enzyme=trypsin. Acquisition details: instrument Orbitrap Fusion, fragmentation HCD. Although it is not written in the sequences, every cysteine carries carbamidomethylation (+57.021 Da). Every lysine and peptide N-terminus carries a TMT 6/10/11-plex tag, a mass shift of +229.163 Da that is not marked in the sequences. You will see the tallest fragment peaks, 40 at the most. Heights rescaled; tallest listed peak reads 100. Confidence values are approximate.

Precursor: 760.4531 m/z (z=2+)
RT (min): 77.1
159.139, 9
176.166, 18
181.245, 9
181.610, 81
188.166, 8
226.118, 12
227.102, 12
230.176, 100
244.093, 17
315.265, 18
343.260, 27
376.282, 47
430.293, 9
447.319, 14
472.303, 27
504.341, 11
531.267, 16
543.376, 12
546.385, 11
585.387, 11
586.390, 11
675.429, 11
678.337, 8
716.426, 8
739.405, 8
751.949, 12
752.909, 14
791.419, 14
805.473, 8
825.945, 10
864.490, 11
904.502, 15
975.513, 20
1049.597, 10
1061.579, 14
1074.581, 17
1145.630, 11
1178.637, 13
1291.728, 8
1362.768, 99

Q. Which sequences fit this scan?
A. LELMEEVAK - 0.99

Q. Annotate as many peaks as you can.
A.
  376.282 y1
  447.319 y2
  546.385 y3
  675.429 y4
  343.260 b1
  472.303 b2
  585.387 b3
  716.426 b4
  430.293 y2-NH3
  315.265 a1
  751.949 prec-NH3++

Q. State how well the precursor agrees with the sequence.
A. Since the calculated m/z is 760.4439, the error works out to +12.1 ppm.

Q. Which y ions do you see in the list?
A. y1, y2, y3 and y4.